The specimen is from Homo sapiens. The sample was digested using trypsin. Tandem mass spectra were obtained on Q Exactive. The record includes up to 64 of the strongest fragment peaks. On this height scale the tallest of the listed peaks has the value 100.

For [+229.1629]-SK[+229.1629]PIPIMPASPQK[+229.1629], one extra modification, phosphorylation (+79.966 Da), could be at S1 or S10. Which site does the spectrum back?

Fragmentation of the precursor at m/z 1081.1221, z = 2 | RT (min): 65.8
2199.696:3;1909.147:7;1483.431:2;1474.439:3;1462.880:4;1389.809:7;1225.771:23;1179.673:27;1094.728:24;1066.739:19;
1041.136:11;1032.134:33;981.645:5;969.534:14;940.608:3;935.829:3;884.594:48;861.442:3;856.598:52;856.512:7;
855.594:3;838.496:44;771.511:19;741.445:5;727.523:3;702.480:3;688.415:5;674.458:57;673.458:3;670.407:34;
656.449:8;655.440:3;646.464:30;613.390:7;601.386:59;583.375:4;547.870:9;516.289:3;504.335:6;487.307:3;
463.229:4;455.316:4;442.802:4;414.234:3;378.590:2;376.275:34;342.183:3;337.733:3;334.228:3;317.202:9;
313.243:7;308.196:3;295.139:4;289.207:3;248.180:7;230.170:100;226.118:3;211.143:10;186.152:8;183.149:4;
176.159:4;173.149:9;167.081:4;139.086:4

Position of the modification: S10. Written out: [+229.1629]-SK[+229.1629]PIPIMPAS[+79.9663]PQK[+229.1629]. Placement on S10 fits b2+ at 674.458, b4+ at 884.594 and b6+ at 1094.728; placement on S1 does not.

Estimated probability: 99%
Annotation: 183.149 [internal PI-CO], 211.143 [internal PI], 226.118 [internal PQ], 230.170 [intact tag], 289.207 [a1+], 308.196 [internal PIP], 317.202 [b1+], 342.183 [internal PIM], 376.275 [y1+], 455.316 [internal K[+229.1629]P], 487.307 [y2-NH3+], 504.335 [y2+], 547.870 [b6++], 583.375 [y3-H2O+], 601.386 [y3+], 613.390 [b7++], 646.464 [a2+], 656.449 [b2-H2O+], 670.407 [y4-H3PO4+], 674.458 [b2+], 741.445 [y5-H3PO4+], 771.511 [b3+], 838.496 [y6-H3PO4+], 856.598 [a4+], 884.594 [b4+], 969.534 [y7-H3PO4+], 981.645 [b5+], 1032.134 [precursor-H3PO4++], 1066.739 [a6+], 1094.728 [b6+], 1179.673 [y9-H3PO4+], 1225.771 [b7+], 1389.809 [y11-H3PO4+], 1462.880 [b10-H3PO4+]